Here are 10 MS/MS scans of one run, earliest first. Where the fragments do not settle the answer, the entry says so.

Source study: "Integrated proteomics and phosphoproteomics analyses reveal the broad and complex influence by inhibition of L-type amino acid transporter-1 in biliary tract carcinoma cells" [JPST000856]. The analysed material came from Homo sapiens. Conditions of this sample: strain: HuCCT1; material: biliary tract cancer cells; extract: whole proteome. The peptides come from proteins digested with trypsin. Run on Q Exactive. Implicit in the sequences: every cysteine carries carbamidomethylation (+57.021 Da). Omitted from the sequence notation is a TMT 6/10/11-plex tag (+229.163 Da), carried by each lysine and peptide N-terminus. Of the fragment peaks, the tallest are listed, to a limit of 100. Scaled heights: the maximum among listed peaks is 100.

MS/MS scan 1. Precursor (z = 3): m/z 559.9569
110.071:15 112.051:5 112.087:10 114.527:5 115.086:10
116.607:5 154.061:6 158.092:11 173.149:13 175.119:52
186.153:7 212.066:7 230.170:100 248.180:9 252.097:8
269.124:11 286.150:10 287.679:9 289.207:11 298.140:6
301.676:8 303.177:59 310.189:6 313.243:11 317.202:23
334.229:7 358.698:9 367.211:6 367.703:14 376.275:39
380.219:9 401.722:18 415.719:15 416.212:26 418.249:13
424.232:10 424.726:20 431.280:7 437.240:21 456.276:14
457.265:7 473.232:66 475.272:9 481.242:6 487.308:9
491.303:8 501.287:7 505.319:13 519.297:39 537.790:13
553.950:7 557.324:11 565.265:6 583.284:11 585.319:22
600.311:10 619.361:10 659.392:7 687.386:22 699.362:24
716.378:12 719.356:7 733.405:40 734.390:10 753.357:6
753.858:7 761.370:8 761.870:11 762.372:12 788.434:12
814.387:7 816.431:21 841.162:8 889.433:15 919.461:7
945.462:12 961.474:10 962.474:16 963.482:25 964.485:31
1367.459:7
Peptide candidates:
1. SRENNN[+0.9840]NNEK (prob. 60%)
2. SRENN[+0.9840]NNNEK (prob. 35%)
Peak annotations, taking the likeliest candidate: 112.087 R-NH3 immonium, 230.170 tag ion, 289.207 a1, 301.676 b3^2+, 317.202 b1, 358.698 b4^2+, 376.275 y1, 415.719 b5^2+, 456.276 b2-NH3, 473.232 b6^2+, 487.308 y2-H2O, 505.319 y2, 553.950 prec-H2O^3+, 585.319 b3-NH3, 619.361 y3, 699.362 b4-NH3, 733.405 y4, 945.462 b6, 962.474 y6

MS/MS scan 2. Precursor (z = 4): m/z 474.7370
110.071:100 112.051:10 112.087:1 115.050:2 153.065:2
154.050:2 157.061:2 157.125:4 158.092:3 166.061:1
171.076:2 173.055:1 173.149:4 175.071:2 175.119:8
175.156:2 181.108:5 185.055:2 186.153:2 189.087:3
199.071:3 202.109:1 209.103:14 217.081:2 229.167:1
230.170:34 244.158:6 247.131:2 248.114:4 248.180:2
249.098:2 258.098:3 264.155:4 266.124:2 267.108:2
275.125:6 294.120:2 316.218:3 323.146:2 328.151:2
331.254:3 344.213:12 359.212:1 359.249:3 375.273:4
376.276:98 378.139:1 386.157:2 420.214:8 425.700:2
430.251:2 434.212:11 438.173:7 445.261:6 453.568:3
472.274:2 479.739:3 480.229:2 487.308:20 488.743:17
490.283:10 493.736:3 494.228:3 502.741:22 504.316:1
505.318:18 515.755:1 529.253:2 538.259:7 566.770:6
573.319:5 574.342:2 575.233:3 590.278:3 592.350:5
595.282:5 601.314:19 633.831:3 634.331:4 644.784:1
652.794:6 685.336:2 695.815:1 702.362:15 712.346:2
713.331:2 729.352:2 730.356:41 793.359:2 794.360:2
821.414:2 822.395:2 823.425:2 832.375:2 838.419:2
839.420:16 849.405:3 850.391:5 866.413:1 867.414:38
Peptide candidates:
1. NEQEHHAGGDSQ[+0.9840]K (prob. 99%)
Peak annotations: 110.071 H immonium, 115.050 GG internal, 173.055 GD internal, 181.108 HA-CO internal, 189.087 SQ[+0.9840]-CO internal, 199.071 SQ[+0.9840]-H2O internal, 209.103 HA internal, 217.081 SQ[+0.9840] internal, 230.170 tag ion, 247.131 HH-CO internal, 249.098 EH-H2O internal, 266.124 HAG internal, 267.108 EH internal, 275.125 HH internal, 316.218 a1, 323.146 HAGG internal, 344.213 b1, 359.249 y1-NH3, 376.276 y1, 425.700 b5-NH3^2+, 434.212 b5^2+, 445.261 a2, 487.308 y2-H2O, 493.736 b6-H2O^2+, 494.228 b6-NH3^2+, 502.741 b6^2+, 505.318 y2, 529.253 b7-H2O^2+, 538.259 b7^2+, 566.770 b8^2+, 573.319 a3, 574.342 y3-H2O, 592.350 y3, 595.282 b9^2+, 601.314 b3, 652.794 b10^2+, 702.362 a4, 712.346 y11^2+, 713.331 b4-NH3, 730.356 b4, 821.414 y6, 839.420 a5, 849.405 b5-H2O, 850.391 b5-NH3, 867.414 b5

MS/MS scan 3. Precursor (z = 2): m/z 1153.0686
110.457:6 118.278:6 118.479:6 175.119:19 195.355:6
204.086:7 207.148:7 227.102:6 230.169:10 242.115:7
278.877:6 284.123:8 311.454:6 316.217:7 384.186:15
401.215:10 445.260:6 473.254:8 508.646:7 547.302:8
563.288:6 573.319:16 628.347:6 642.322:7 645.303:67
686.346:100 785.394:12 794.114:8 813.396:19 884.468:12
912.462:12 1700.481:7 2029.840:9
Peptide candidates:
1. GGQ[+0.9840]GDPAVPAQQPADPSTPER (prob. 85%)
2. none of these (prob. 15%)
Peak annotations: 175.119 y1, 227.102 PE internal, 230.169 tag ion, 284.123 DPA internal, 316.217 a2, 384.186 y3-NH3, 401.215 y3, 445.260 a3, 473.254 b3, 645.303 b5, 686.346 y6, 785.394 a7, 813.396 b7, 884.468 a8, 912.462 b8

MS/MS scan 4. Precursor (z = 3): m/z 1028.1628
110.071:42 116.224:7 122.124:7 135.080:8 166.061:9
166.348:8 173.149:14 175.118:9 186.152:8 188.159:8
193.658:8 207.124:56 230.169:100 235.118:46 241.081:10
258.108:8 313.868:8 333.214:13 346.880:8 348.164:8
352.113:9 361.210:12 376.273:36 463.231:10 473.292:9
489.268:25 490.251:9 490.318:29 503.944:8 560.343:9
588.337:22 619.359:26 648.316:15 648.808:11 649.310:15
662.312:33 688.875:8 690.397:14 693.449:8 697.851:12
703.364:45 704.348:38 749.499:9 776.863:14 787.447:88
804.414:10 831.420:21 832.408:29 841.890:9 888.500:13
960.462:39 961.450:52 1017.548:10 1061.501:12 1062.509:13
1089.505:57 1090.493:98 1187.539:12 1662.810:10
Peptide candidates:
1. MQVDQ[+0.9840]EEPHVEEQQQQ[+0.9840]TPAENK (prob. 35%)
2. MQVDQEEPHVEEQQQQ[+0.9840]TPAENK via the M+1 peak (prob. 15%)
3. MQVDQEEPHVEEQ[+0.9840]QQQ[+0.9840]TPAENK (prob. 5%)
4. MQVDQEEPHVEEQQ[+0.9840]QQ[+0.9840]TPAENK (prob. 5%)
5. none of these (prob. 40%)
Peak annotations, taking the likeliest candidate: 110.071 H immonium, 207.124 PH-CO internal, 230.169 tag ion, 235.118 PH internal, 258.108 EQ internal, 333.214 a1, 361.210 b1, 376.273 y1, 463.231 EPHV internal, 473.292 y2-NH3, 489.268 b2, 490.318 y2, 560.343 a3, 588.337 b3, 619.359 y3, 690.397 y4, 703.364 b4, 776.863 b11^2+, 787.447 y5, 804.414 a5, 832.408 b5, 888.500 y6, 961.450 b6, 1017.548 y7, 1090.493 b7, 1187.539 b8

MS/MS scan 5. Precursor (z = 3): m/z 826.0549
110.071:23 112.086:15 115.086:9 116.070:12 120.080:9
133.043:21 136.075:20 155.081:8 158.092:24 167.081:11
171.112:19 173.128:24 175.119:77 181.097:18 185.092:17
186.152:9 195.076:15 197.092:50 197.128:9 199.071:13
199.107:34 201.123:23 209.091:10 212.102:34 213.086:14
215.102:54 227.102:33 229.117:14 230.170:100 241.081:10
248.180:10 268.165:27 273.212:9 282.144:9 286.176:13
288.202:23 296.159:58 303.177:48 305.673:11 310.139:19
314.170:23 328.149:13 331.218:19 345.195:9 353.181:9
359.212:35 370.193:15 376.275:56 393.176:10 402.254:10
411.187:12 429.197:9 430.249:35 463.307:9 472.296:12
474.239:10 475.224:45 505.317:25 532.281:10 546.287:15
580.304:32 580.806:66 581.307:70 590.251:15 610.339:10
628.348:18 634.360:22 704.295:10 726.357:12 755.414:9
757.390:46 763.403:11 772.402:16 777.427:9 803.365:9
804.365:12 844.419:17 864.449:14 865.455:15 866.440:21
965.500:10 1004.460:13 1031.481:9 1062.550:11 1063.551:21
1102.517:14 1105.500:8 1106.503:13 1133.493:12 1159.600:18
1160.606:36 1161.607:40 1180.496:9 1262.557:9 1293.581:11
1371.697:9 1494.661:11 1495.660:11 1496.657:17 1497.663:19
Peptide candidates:
1. AEPTESCEQIAVQ[+0.9840]VNN[+0.9840]GDAGR (prob. 95%)
Peak annotations: 112.086 R-NH3 immonium, 133.043 C(cam) immonium, 158.092 y1-NH3, 175.119 y1, 230.170 tag ion, 273.212 a1, 303.177 y3, 310.139 EPT-H2O internal, 328.149 EPT internal, 393.176 y8-H2O^2+, 402.254 a2, 430.249 b2, 475.224 y5, 590.251 y6, 610.339 b4-H2O, 628.348 b4, 704.295 y7, 757.390 b5, 803.365 y8, 844.419 b6, 1004.460 b7, 1031.481 y10, 1102.517 y11, 1105.500 a8, 1133.493 b8

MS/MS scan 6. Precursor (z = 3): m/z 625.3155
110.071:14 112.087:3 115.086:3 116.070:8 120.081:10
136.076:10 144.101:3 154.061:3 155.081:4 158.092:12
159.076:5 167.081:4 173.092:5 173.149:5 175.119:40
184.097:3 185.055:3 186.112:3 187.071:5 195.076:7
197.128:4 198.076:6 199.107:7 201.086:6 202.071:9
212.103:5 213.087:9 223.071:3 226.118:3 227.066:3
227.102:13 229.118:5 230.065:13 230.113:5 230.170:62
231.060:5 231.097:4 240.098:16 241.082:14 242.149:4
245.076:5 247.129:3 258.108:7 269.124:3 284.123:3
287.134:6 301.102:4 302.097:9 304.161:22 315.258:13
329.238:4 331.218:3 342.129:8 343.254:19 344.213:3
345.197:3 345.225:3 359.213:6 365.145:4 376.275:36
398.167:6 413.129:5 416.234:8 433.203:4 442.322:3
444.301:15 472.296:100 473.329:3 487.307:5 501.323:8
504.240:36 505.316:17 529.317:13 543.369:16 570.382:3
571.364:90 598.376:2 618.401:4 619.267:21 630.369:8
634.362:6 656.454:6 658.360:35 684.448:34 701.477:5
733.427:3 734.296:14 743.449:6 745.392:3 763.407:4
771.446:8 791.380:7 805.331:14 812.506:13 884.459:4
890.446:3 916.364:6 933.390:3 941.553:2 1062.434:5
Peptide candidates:
1. IQ[+0.9840]VLQQ[+0.9840]QADDAEER (prob. 98%)
Peak annotations: 112.087 R-NH3 immonium, 158.092 y1-NH3, 159.076 AD-CO internal, 173.092 AE-CO internal, 175.119 y1, 187.071 AD internal, 201.086 AE internal, 229.118 Q[+0.9840]V internal, 230.113 QQ[+0.9840]-CO internal, 230.170 tag ion, 231.060 DD internal, 242.149 LQ internal, 258.108 QQ[+0.9840] internal, 287.134 y2-NH3, 302.097 ADD internal, 304.161 y2, 315.258 a1, 343.254 b1, 433.203 y3, 444.301 a2, 472.296 b2, 504.240 y4, 543.369 a3, 571.364 b3, 619.267 y5, 656.454 a4, 684.448 b4, 734.296 y6, 805.331 y7, 812.506 b5, 916.364 y8-NH3, 933.390 y8, 941.553 b6, 1062.434 y9

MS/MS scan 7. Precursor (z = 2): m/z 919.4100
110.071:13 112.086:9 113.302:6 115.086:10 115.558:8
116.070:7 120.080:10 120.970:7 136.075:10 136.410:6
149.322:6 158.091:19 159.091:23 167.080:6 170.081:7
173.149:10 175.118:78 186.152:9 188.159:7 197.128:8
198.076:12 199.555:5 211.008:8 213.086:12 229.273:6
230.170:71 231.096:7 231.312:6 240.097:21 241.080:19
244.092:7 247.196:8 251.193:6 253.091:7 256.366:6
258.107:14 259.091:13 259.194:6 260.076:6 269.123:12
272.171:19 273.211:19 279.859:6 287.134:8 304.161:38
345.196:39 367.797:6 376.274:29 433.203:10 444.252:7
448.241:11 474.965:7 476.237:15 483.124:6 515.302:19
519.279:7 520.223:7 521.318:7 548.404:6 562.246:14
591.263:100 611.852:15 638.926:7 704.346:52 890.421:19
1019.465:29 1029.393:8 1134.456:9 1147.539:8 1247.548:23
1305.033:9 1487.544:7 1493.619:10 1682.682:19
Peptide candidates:
1. DMDLWEQQ[+0.9840]EEER (prob. 90%)
2. DMDLWEQ[+0.9840]QEEER (prob. 10%)
Peak annotations, taking the likeliest candidate: 112.086 R-NH3 immonium, 158.091 y1-NH3, 159.091 W immonium, 175.118 y1, 230.170 tag ion, 231.096 Q[+0.9840]E-CO internal, 240.097 EQ-H2O internal, 241.080 Q[+0.9840]E-H2O internal, 258.107 EQ internal, 259.091 Q[+0.9840]E internal, 287.134 y2-NH3, 304.161 y2, 345.196 b1, 433.203 y3, 448.241 a2, 476.237 b2, 562.246 y4, 591.263 b3, 704.346 b4, 890.421 b5, 1019.465 b6, 1134.456 y8, 1247.548 y9, 1493.619 y11

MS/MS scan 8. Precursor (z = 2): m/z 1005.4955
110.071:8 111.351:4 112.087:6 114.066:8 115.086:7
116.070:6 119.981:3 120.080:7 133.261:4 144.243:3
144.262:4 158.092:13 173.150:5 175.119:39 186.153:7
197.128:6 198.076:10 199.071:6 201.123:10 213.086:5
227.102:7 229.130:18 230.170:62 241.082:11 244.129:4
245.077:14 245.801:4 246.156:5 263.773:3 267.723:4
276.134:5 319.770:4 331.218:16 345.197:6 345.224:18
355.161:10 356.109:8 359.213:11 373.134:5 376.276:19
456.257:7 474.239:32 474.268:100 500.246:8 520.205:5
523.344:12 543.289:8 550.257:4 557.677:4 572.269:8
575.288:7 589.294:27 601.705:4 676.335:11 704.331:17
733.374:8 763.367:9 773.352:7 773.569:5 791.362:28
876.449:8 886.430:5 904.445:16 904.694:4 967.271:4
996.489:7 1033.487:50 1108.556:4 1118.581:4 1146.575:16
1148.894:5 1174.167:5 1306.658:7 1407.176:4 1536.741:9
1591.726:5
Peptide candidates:
1. EDTESLEIFQN[+0.9840]EVAR (prob. 99%)
Peak annotations: 112.087 R-NH3 immonium, 120.080 F immonium, 158.092 y1-NH3, 175.119 y1, 201.123 SL internal, 229.130 y2-NH3, 230.170 tag ion, 245.077 N[+0.9840]E internal, 246.156 y2, 276.134 FQ internal, 331.218 a1, 345.224 y3, 359.213 b1, 373.134 QN[+0.9840]E internal, 456.257 y4-H2O, 474.239 b2, 474.268 y4, 520.205 FQN[+0.9840]E internal, 572.269 y5-NH3, 575.288 b3, 589.294 y5, 676.335 a4, 704.331 b4, 763.367 a5, 773.352 b5-H2O, 791.362 b5, 876.449 a6, 886.430 b6-H2O, 904.445 b6, 996.489 prec-H2O^2+, 1033.487 b7, 1118.581 a8, 1146.575 b8, 1306.658 y11, 1536.741 b11

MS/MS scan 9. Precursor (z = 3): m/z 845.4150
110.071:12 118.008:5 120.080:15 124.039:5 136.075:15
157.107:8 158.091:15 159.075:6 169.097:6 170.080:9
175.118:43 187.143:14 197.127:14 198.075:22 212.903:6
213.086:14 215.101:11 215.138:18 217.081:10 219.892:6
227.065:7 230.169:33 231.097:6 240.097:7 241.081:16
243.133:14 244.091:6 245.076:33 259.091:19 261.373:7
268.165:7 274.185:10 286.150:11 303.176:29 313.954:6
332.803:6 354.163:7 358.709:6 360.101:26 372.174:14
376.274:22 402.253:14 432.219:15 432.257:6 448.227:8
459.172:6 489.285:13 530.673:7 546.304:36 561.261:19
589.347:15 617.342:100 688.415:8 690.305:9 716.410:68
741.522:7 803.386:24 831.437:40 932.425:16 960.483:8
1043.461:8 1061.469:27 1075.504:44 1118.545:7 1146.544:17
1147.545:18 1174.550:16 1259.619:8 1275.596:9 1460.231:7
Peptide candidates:
1. TASGAVDEDALTLEELEEQ[+0.9840]QR (prob. 98%)
Peak annotations: 157.107 y1-H2O, 158.091 y1-NH3, 159.075 AS internal, 175.118 y1, 187.143 LT-CO internal, 197.127 LT-H2O internal, 215.101 VD internal, 215.138 LT internal, 217.081 DE-CO internal, 227.065 DE-H2O internal, 230.169 tag ion, 231.097 EE-CO internal, 241.081 EE-H2O internal, 243.133 LE internal, 245.076 DE internal, 259.091 EE internal, 286.150 y2-NH3, 303.176 y2, 354.163 LEE-H2O internal, 360.101 DED internal, 372.174 LEE internal, 402.253 b2, 432.219 y3, 459.172 VDED internal, 489.285 b3, 546.304 b4, 561.261 y4, 589.347 a5, 617.342 b5, 688.415 a6, 690.305 y5, 716.410 b6, 803.386 y6, 831.437 b7, 932.425 y7, 960.483 b8, 1043.461 y8-H2O, 1061.469 y8, 1075.504 b9, 1118.545 a10, 1146.544 b10, 1147.545 b10 isotope, 1174.550 y9, 1259.619 b11, 1275.596 y10

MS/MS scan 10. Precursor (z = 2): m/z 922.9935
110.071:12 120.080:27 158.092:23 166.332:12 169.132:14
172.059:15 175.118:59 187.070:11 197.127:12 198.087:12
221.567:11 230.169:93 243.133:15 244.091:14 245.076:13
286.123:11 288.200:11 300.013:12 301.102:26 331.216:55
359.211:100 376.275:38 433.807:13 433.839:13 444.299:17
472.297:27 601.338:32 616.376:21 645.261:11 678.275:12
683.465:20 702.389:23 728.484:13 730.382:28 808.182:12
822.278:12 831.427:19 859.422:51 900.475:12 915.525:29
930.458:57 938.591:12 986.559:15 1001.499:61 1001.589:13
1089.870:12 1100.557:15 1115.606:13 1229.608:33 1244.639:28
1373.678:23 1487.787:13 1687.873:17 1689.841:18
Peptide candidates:
1. EIEQ[+0.9840]EAAVELSQLR (prob. 99%)
Peak annotations: 158.092 y1-NH3, 175.118 y1, 230.169 tag ion, 243.133 IE internal, 288.200 y2, 331.216 a1, 359.211 b1, 444.299 a2, 472.297 b2, 601.338 b3, 616.376 y5, 702.389 a4, 730.382 b4, 831.427 a5, 859.422 b5, 915.525 y8, 930.458 b6, 986.559 y9, 1001.499 b7, 1100.557 b8, 1115.606 y10, 1229.608 b9, 1244.639 y11, 1373.678 y12